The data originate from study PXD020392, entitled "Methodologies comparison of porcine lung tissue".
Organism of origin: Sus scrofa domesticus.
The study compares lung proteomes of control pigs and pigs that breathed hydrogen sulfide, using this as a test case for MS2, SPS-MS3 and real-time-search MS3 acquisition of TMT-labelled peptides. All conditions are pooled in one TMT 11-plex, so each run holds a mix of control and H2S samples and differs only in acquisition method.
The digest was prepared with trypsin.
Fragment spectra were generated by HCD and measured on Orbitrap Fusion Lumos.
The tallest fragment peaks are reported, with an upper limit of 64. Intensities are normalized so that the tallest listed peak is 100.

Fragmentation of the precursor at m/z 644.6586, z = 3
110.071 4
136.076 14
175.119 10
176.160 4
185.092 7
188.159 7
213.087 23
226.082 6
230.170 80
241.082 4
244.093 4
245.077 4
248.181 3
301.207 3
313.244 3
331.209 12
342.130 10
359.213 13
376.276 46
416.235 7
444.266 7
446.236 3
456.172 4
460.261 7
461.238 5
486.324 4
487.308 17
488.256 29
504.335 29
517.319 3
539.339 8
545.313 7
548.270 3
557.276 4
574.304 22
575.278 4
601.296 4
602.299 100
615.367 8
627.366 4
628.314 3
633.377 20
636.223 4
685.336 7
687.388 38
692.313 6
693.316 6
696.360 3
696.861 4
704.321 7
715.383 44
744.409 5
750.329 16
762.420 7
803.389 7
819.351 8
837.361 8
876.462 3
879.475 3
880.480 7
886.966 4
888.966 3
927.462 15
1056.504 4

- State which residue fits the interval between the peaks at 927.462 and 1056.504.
  The interval measures 129.042 and matches glutamate (E), residue mass 129.043.

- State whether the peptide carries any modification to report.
  Yes. On the peptide: a TMT 6/10/11-plex tag on the N-terminus and a TMT 6/10/11-plex tag on K12.

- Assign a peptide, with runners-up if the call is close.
  1) (tmt)-EENLPDENEEQK(tmt)	firm

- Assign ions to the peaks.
  b3 at 602.299, cleaved tag at 230.170, y1 at 376.276, b4 at 715.383, a4 at 687.388, y2 at 504.335, b2 at 488.256, int(PD) at 213.087, a3 at 574.304, y3 at 633.377, y2-NH3 at 487.308, b6 at 927.462, b1 at 359.213, int(PDE) at 342.130, y3-H2O at 615.367, a2 at 460.261, y4 at 762.420, int(PD-CO) at 185.092, int(EN-H2O) at 226.082, y4-H2O at 744.409, int(PDEN) at 456.172, y2-H2O at 486.324, int(EN) at 244.093, int(DE) at 245.077, b7 at 1056.504, y5 at 876.462
Likely interfering peptide: (tmt)-AC(cam)SSDSYEVEEDGVR/3 at m/z 644.62, with y1 at 175.119, y3 at 331.209, y4 at 446.236, b2 at 461.238, b3 at 548.270, y5 at 575.278, y6 at 704.321, b5 at 750.329, y7 at 803.389, b6 at 837.361